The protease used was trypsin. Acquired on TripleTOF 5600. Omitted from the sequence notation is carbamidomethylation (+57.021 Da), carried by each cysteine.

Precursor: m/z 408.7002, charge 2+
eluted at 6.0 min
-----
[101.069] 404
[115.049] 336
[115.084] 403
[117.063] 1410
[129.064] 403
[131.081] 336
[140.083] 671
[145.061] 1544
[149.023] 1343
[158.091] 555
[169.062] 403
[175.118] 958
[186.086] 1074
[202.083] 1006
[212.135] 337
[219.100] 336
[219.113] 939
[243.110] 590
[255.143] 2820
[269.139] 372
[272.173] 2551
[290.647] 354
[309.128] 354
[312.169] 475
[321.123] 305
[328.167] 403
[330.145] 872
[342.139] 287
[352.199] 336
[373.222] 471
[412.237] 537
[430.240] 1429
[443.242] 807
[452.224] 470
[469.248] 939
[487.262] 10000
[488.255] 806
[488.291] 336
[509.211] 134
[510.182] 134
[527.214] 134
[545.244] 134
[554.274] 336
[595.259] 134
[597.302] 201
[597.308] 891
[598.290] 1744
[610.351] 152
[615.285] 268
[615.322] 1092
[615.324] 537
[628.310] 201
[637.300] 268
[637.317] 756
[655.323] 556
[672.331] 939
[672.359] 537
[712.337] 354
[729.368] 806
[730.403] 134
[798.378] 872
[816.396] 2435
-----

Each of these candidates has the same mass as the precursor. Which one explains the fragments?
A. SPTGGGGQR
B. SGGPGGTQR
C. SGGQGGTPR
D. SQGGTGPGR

C, sequence SGGQGGTPR.

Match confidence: very strong
Labelled peaks:
175.118  y1
272.173  y2
373.222  y3
430.240  y4
487.262  y5
615.322  y6
672.331  y7
729.368  y8
145.061  b2
202.083  b3
330.145  b4
158.091  y1-NH3
255.143  y2-NH3
412.237  y4-H2O
469.248  y5-H2O
597.308  y6-H2O
598.290  y6-NH3
655.323  y7-NH3
328.167  y7-NH3++
712.337  y8-NH3
527.214  b7-H2O
816.396  prec
186.086  int. GQ
243.110  int. GGQ